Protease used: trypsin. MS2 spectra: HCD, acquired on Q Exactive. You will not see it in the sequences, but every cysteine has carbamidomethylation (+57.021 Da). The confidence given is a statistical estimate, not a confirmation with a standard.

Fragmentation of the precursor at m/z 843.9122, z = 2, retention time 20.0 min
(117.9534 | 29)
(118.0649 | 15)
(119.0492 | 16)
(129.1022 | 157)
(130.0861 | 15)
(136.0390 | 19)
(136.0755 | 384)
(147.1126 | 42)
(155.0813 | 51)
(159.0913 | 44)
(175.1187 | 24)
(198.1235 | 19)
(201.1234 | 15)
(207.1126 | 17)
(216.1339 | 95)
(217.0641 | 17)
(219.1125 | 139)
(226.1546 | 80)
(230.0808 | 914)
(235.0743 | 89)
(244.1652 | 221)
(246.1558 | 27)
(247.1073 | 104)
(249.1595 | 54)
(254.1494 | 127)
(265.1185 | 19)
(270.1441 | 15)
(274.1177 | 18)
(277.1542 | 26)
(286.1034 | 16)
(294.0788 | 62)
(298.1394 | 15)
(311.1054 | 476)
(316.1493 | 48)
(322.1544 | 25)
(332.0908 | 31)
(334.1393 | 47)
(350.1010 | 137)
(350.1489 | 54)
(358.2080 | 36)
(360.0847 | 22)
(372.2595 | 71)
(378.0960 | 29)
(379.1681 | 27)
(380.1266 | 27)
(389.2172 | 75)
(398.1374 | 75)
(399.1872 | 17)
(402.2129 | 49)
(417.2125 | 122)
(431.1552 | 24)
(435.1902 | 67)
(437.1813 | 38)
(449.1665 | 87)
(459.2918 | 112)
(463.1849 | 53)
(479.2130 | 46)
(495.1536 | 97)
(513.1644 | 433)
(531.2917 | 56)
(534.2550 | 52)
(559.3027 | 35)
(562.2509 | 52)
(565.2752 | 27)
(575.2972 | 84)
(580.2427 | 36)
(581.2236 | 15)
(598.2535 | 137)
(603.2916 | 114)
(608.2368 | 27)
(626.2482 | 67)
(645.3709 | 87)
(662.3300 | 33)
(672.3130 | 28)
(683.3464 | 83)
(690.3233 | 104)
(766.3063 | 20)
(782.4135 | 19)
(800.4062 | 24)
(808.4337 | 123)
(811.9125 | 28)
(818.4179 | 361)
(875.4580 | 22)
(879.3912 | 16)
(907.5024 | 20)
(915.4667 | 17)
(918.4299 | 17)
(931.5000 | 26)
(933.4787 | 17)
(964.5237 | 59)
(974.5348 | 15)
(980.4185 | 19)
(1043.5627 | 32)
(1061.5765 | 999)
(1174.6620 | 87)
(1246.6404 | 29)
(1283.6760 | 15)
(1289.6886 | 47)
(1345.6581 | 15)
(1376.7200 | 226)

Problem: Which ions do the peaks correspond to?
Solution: [(147.1126, "y1+ +K"), (244.1652, "y2+ +P"), (372.2595, "y3+ +K"), (459.2918, "y4+ +S"), (645.3709, "y5+ +W"), (808.4337, "y6+ +Y"), (907.5024, "y7+ +V"), (964.5237, "y8+ +G"), (1061.5765, "y9+ +P"), (531.2917, "y9++"), (1174.6620, "y10+ +I"), (1289.6886, "y11+ +D"), (1376.7200, "y12+ +S"), (311.1054, "b2+ +YM(ox)"), (398.1374, "b3+ +S"), (513.1644, "b4+ +D"), (626.2482, "b5+ +I"), (879.3912, "b8+ +PGV"), (129.1022, "y1-H2O+"), (130.0861, "y1-NH3+"), (226.1546, "y2-H2O+"), (1043.5627, "y9-H2O+"), (247.1073, "b2-CH4SO+"), (334.1393, "b3-CH4SO+"), (380.1266, "b3-H2O+"), (449.1665, "b4-CH4SO+"), (495.1536, "b4-H2O+"), (562.2509, "b5-CH4SO+"), (608.2368, "b5-H2O+"), (598.2535, "a5+"), (811.9125, "parent-CH4SO++"), (155.0813, "internal PG"), (198.1235, "internal SK-H2O"), (216.1339, "internal SK"), (217.0641, "internal M(ox)S-H2O"), (235.0743, "internal M(ox)S"), (254.1494, "internal PGV"), (274.1177, "internal WS"), (298.1394, "internal SDI-H2O"), (316.1493, "internal SDI"), (322.1544, "internal YW-CO"), (332.0908, "internal M(ox)SD-H2O"), (350.1010, "internal M(ox)SD"), (350.1489, "internal YW"), (402.2129, "internal WSK"), (417.2125, "internal PGVY"), (437.1813, "internal YWS"), (463.1849, "internal M(ox)SDI"), (565.2752, "internal YWSK"), (603.2916, "internal PGVYW"), (690.3233, "internal PGVYWS"), (136.0755, "imm(Y)"), (159.0913, "imm(W)")]

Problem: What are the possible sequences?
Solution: YM(ox)SDIPGVYWSKPK
Confidence in the match: very high

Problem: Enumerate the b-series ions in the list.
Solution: b2, b3, b4, b5 and b8.

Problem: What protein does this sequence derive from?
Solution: Aminotransferase, class I (COPRO5265_0556, B5Y814, Coprothermobacter proteolyticus), residues 318 to 331.

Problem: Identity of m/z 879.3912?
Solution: m/z 879.3912 is labelled b8+, which refers to the first 8 residues (YMSDIPGV), charge 1+.